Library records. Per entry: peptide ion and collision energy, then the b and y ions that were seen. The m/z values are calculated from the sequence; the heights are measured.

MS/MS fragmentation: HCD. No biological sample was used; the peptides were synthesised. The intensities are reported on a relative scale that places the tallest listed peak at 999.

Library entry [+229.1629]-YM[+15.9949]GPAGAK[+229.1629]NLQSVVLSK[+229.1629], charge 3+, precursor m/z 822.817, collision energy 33
376.276 500 y1
393.234 500 b1
463.308 749 y2
540.269 250 b2
576.392 999 y3
625.852 500 b8^2+
675.460 999 y4
682.873 500 b9^2+
739.416 500 b10^2+
774.529 250 y5
787.506 250 y10^2+
803.445 999 b11^2+
846.961 749 b12^2+
851.535 250 y12^2+
861.561 749 y6
896.495 749 b13^2+
935.580 500 y14^2+
946.029 749 b14^2+
964.091 500 y15^2+
989.619 500 y7
1002.571 250 b15^2+

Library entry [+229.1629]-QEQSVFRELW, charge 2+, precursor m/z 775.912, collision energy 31
205.097 250 y1
318.181 100 y2
358.229 300 b1
487.271 370 b2
552.804 500 b7^2+
603.325 390 y4
615.330 220 b3
617.325 799 b8^2+
673.867 999 b9^2+
702.362 290 b4
750.393 210 y5
801.430 819 b5
936.494 250 y7
948.499 400 b6
1064.552 480 y8
1193.595 669 y9

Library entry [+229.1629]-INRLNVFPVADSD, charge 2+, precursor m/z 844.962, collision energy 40
134.045 100 y1
221.077 420 y2
336.104 40 y3
343.254 230 b1
407.141 40 y4
457.297 80 b2
470.301 529 b6^2+
543.835 999 b7^2+
592.361 849 b8^2+
603.262 150 y6
613.398 120 b3
641.895 300 b9^2+
677.414 90 b10^2+
726.482 20 b4
734.927 290 b11^2+
750.330 30 y7
778.443 30 b12^2+
840.525 280 b5
939.594 230 b6
1086.662 290 b7
1282.783 30 b9
1346.670 30 y12
1353.820 30 b10
1468.847 20 b11

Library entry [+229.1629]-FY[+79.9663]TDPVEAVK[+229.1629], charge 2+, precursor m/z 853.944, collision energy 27
376.276 330 y1
377.239 50 b1
475.344 90 y2
546.381 200 y3
620.268 60 b2
675.424 100 y4
721.316 20 b3
836.343 999 b4
871.545 849 y6
986.572 20 y7
1032.464 50 b6
1087.620 20 y8
1161.507 80 b7
1232.544 40 b8
1330.649 50 y9
1331.612 100 b9

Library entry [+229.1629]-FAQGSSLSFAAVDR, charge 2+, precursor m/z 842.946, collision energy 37
175.119 999 y1
290.146 120 y2
377.239 549 b1
389.214 60 y3
448.276 350 b2
460.251 90 y4
531.289 90 y5
576.334 250 b3
633.356 110 b4
678.357 60 y6
720.388 140 b5
765.389 100 y7
807.420 210 b6
878.473 60 y8
920.504 130 b7
965.505 70 y9
1007.536 160 b8
1052.537 60 y10
1109.559 190 y11
1154.604 50 b9
1225.641 70 b10
1237.617 120 y12
1296.679 50 b11
1308.654 240 y13
1395.747 10 b12
1510.774 100 b13

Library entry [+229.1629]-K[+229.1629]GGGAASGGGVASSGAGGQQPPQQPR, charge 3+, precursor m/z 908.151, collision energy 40
175.119 60 y1
272.172 200 y2
294.218 10 b1^2+
313.174 40 y5^2+
351.239 10 b3^2+
361.701 90 y6^2+
379.750 40 b4^2+
400.230 70 y3
415.268 110 b5^2+
450.787 140 b6^2+
494.303 150 b7^2+
522.814 150 b8^2+
528.289 50 y4
551.324 380 b9^2+
579.835 999 b10^2+
587.428 110 b1
625.342 250 y5
629.369 370 b11^2+
644.450 30 b2
664.888 230 b12^2+
701.471 30 b3
708.404 70 b13^2+
722.394 749 y6
751.920 20 b14^2+
758.492 50 b4
780.431 50 b15^2+
815.949 20 b16^2+
829.530 110 b5
844.460 20 b17^2+
850.453 90 y7
872.971 20 b18^2+
900.567 100 b6
937.000 20 b19^2+
978.512 30 y8
987.599 70 b7
1035.533 80 y9
1044.620 40 b8
1092.554 200 y10
1101.642 80 b9
1158.663 220 b10
1163.592 70 y11
1220.613 160 y12
1257.732 90 b11
1307.645 140 y13
1328.769 60 b12
1394.677 180 y14
1415.801 20 b13
1465.714 150 y15
1502.833 10 b14
1735.847 10 y19

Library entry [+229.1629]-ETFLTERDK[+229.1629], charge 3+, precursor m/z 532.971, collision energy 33
324.206 360 y3^2+
359.213 150 b1
376.276 999 y1
388.727 50 y4^2+
439.251 40 y5^2+
460.260 160 b2
491.303 350 y2
495.793 40 y6^2+
553.806 110 b7^2+
569.327 50 y7^2+
607.329 340 b3
611.319 130 b8^2+
619.851 140 y8^2+
821.461 50 b5
950.503 50 b6

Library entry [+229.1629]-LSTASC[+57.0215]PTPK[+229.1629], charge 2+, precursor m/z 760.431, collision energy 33
343.254 320 b1
376.276 70 y1
430.286 180 b2
473.328 999 y2
531.334 190 b3
574.376 90 y3
602.371 230 b4
671.429 539 y4
689.403 190 b5
831.460 210 y5
849.434 390 b6
918.492 210 y6
946.487 20 b7
989.529 120 y7
1047.534 330 b8
1090.576 100 y8
1177.608 240 y9

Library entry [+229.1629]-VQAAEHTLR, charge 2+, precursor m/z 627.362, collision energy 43
175.119 779 y1
288.203 190 y2
329.239 420 b1
433.240 380 b6^2+
457.297 340 b2
483.764 110 b7^2+
526.310 440 y4
528.334 450 b3
599.371 430 b4
655.352 100 y5
726.389 90 y6
728.414 999 b5
797.426 160 y7
865.473 130 b6
925.485 230 y8

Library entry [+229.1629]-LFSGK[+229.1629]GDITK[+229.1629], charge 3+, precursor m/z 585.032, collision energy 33
343.254 180 b1
376.276 90 y1
477.323 60 y2
490.323 60 b2
496.321 60 b5^2+
524.831 30 b6^2+
560.361 20 y6^2+
577.355 40 b3
582.345 999 b7^2+
588.871 80 y7^2+
590.407 370 y3
632.387 150 y8^2+
634.376 20 b4
638.887 60 b8^2+
689.411 60 b9^2+
705.434 50 y4
705.922 390 y9^2+
762.456 290 y5

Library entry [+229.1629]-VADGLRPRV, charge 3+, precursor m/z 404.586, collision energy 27
186.124 10 y3^2+
329.239 30 b1
349.227 999 y6^2+
371.240 160 y3
400.276 40 b2
421.258 40 b6^2+
442.259 20 y8^2+
515.303 460 b3
572.324 70 b4

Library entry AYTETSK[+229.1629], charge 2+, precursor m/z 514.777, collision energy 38
235.108 330 b2
336.155 90 b3
376.276 340 y1
463.308 689 y2
564.355 999 y3
693.398 330 y4
794.446 360 y5

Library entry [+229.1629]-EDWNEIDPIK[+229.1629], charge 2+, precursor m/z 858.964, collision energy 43
359.213 330 b1
376.276 829 y1
474.240 999 b2
489.360 120 y2
586.413 859 y3
660.319 110 b3
701.440 40 y4
774.362 210 b4
903.405 220 b5
1016.489 30 b6
1131.516 110 b7